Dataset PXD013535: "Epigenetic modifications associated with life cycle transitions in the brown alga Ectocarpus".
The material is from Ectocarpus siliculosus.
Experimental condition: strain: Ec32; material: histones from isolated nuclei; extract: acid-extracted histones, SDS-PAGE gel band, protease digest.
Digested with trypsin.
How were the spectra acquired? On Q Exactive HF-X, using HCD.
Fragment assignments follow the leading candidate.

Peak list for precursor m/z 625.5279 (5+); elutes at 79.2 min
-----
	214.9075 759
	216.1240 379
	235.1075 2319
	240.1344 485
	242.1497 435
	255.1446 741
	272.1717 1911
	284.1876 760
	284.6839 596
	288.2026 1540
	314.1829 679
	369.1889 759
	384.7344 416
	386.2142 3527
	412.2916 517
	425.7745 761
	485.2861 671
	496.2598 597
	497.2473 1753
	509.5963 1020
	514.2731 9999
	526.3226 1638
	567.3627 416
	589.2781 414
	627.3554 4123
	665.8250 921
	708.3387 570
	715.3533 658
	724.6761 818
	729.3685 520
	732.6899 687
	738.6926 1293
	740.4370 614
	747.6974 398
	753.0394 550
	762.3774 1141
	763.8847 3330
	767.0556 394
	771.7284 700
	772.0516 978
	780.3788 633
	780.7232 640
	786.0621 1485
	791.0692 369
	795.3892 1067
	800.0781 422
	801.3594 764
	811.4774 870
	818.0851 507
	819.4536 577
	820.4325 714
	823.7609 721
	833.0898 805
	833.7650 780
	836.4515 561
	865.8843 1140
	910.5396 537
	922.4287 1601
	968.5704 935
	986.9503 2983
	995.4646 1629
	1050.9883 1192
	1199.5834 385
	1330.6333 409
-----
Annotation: 242.1497 [int IQ], 255.1446 [y2-NH3], 272.1717 [y2], 314.1829 [y5 2+], 369.1889 [y3-NH3], 386.2142 [y3], 412.2916 [int KLVA], 496.2598 [y4-H2O], 497.2473 [y4-NH3], 514.2731 [y4], 627.3554 [y5], 708.3387 [b13 2+], 738.6926 [b20 3+], 740.4370 [y6], 771.7284 [b21 3+], 795.3892 [b22 3+], 801.3594 [b15 2+], 811.4774 [y7], 819.4536 [y14 2+], 833.0898 [b23 3+], 865.8843 [b16 2+], 910.5396 [y8], 922.4287 [b17 2+], 986.9503 [b18 2+], 1050.9883 [b19 2+]
Best candidate: AEVDPNKRAGEM(+15.99)TADEIEKLVAIIQNPR - 99%
Chemical formula: C132H223N39O46S; Calculated mass: 3122.6030 Da; Intensity explained: 55%; Cleavages seen: 14 of 27; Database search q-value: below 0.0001; Taxon: Ectocarpus siliculosus; Order not fixed by the main ion series: A1-T13, P27-R28